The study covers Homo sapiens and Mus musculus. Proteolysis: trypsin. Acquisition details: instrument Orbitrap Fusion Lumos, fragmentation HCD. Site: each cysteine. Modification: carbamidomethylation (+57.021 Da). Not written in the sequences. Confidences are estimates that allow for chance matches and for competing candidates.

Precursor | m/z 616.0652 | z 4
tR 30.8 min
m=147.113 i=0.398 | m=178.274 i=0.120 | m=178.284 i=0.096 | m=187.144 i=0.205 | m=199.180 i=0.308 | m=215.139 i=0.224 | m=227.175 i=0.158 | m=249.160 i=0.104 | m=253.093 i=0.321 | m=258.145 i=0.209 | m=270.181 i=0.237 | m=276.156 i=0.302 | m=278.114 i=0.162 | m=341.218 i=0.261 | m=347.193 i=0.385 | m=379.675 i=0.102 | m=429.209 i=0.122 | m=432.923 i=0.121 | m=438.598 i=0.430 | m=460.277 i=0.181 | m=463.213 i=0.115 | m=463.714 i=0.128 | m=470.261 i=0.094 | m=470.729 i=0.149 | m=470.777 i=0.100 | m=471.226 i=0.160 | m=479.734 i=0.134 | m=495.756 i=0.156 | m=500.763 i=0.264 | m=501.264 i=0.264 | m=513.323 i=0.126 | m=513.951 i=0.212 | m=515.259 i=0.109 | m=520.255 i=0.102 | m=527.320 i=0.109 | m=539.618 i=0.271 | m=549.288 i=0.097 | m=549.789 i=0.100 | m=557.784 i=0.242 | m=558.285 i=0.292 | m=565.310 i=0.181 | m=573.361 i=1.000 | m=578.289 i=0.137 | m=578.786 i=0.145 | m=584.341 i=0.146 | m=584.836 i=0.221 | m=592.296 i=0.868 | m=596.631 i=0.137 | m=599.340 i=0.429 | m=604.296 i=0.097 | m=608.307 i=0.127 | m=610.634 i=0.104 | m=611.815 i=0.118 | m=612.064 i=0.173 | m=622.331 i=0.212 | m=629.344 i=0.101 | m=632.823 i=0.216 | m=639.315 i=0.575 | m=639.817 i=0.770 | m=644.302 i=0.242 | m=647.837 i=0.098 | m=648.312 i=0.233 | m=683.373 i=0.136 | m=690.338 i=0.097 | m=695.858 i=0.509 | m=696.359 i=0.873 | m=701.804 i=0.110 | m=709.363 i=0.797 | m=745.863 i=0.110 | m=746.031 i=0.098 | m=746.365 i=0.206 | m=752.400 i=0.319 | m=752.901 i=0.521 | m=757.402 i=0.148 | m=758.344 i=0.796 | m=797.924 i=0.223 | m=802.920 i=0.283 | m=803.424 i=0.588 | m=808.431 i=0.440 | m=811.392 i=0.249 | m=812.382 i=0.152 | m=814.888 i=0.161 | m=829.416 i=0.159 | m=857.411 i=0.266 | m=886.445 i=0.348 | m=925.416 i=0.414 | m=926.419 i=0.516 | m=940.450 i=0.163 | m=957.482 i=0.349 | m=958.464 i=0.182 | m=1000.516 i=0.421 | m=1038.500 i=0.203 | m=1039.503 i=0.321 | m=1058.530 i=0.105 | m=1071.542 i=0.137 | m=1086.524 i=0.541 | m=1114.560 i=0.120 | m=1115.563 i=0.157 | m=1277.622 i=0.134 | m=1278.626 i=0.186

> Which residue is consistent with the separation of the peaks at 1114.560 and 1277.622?
The gap amounts to 163.062; the matching residue is tyrosine (Y) at residue mass 163.063.

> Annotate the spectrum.
147.113 y1 | 1000.516 y9 | 500.763 y9^2 | 1114.560 y10 | 557.784 y10^2 | 1277.622 y11 | 639.315 y11^2 | 695.858 y12^2 | 752.400 y13^2 | 802.920 y14^2 | 515.259 b4 | 644.302 b5 | 758.344 b6 | 379.675 b6^2 | 857.411 b7 | 429.209 b7^2 | 958.464 b8 | 479.734 b8^2 | 1071.542 b9 | 696.359 b18^3 | 886.445 y8-NH3 | 940.450 b8-H2O | 470.729 b8-H2O^2 | 829.416 a7 | 611.815 p-NH3^4 | 471.226 b8-H2O^2 isotope | 501.264 y9^2 isotope | 558.285 y10^2 isotope | 612.064 p-NH3^4 isotope | 639.817 y11^2 isotope | 752.901 y13^2 isotope | 1115.563 y10 isotope | 1278.626 y11 isotope

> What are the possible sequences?
ERTQENVTLIYNPSDRGINNK [99%]
Probably co-isolated: DHPALNYNIVSGPPSHK/3 at m/z 615.98, with 253.093 b2 | 565.310 y5 | 622.331 y6 | 648.312 b6 | 709.363 y7 | 808.431 y8 | 925.416 b8 | 1038.500 b9